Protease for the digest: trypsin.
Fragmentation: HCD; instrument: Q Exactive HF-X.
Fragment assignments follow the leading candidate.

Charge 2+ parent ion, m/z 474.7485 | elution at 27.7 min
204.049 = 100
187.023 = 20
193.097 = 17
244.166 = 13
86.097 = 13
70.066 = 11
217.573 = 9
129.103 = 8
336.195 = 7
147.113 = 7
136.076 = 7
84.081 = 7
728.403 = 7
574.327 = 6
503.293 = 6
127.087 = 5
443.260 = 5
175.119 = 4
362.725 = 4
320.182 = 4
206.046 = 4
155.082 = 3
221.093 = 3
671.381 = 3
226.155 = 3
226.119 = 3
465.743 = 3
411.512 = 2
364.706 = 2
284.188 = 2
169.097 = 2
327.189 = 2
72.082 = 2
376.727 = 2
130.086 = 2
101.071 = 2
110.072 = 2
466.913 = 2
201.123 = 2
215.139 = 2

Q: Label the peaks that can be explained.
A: 193.097 a2, 70.066 imm. P, 336.195 y6 2+, 136.076 imm. Y, 728.403 y7, 574.327 y5, 503.293 y4, 175.119 y1, 221.093 b2, 671.381 y6, 226.119 internal GPA, 465.743 precursor-H2O 2+, 364.706 y7 2+, 327.189 y6-H2O 2+, 72.082 imm. V, 101.071 imm. Q

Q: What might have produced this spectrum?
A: GYGPATQVR
How sure: 99%